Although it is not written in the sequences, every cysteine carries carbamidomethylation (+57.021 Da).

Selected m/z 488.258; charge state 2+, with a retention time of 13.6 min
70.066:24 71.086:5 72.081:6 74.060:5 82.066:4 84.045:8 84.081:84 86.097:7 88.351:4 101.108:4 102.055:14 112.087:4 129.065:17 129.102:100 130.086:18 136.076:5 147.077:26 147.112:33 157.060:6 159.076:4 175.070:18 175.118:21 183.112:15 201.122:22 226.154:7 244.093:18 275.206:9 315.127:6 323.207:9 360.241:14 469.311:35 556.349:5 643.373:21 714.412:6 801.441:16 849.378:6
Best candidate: SSSASSPPKK [confident]
Modified residues: none
Elemental formula: C40H70N12O16
Monoisotopic mass: 974.5033 Da
Matched intensity: 71%
Bonds covered: 6 of 9
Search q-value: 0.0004
Precursor neutral mass: 974.501 Da
Residues the ladder does not order: none
Peaks accounted for:
ion	m/z
y_1	147.11
y_2	275.21
y_4	469.31
y_6	643.37
y_7	714.41
y_8	801.44
b_2	175.07
y_1-H2O	129.10
y_1-NH3	130.09
b_2-H2O	157.06
b_3-H2O	244.09
b_4-H2O	315.13
a_2	147.08
PPK internal	323.21
imm. P	70.07
imm. K-NH3	84.08
imm. K	101.11

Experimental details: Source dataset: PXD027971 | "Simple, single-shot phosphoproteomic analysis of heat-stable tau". The study's record names Macaca mulatta and Rattus norvegicus. Digestion was done with trypsin. Spectrometer: Q Exactive.